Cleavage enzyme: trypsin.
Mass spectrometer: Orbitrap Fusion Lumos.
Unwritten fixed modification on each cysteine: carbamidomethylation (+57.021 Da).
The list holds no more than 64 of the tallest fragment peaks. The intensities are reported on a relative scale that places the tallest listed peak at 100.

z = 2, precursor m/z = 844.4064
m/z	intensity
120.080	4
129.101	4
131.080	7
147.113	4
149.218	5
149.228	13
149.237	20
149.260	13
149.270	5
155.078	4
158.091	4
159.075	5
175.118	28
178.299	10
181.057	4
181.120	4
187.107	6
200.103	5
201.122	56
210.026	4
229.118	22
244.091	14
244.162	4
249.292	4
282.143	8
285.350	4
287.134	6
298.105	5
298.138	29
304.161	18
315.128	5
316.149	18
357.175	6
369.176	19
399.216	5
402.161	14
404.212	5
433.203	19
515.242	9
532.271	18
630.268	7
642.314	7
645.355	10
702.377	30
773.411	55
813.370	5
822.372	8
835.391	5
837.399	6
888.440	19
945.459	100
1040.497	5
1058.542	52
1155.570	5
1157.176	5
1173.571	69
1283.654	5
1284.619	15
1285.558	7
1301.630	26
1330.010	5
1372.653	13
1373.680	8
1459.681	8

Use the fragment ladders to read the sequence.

Precursor m/z = 844.4064, charge = 2+, neutral mass = 1686.798 Da.

Series: y; read from: C-terminus; start: water plus a proton (19.018):
y1 175.118: +156.100 = R
y2 304.161: +129.043 = E
y3 433.203: +129.042 = E
y4 532.271: +99.068 = V
y5 645.355: +113.084 = L/I
y6 702.377: +57.022 = G
y7 773.411: +71.034 = A
y8 888.440: +115.029 = D
y9 945.459: +57.019 = G
y10 1058.542: +113.083 = L/I
y11 1173.571: +115.029 = D
y12 1301.630: +128.059 = Q
Going from the last y ion to the whole peptide (MH+): 386.18 = an open gap

From the N-terminus, the b series, with one proton (1.007) as its origin:
b2 229.118: +228.111 = a gap (could be D + L/I, or E + V, or M + P, in either order)
b3 316.149: +87.031 = S
b5 515.242: +199.093 = a gap (could be A + Q, in either order)
b6 630.268: +115.026 = D

Given the precursor mass, the b ion at 316.149 and the y ion at 1301.630 break bonds that are 71.03 apart: A

Sequence with mass gaps: [gap 228.111]SAQDLGDAGLVEER. L = Leu or Ile.

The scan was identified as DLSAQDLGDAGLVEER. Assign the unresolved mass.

The gap of 228.111 is DL, calculated 228.111.
Whole peptide: calculated 1686.806 Da, measured 1686.798.

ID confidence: 0.99
Fragment annotation:
SA-CO internal	131.080
y1-NH3	158.091
SA internal	159.075
y1	175.118
AQ internal	200.103
a2	201.122
b2	229.118
QD internal	244.091
y2-NH3	287.134
b3-H2O	298.138
y2	304.161
AQD internal	315.128
b3	316.149
QDL internal	357.175
b4-H2O	369.176
SAQD internal	402.161
y3	433.203
b5	515.242
y4	532.271
b6	630.268
y12-H2O++	642.314
y5	645.355
y6	702.377
y7	773.411
y8	888.440
y9	945.459
y10	1058.542
y11-H2O	1155.570
y11	1173.571
y12	1301.630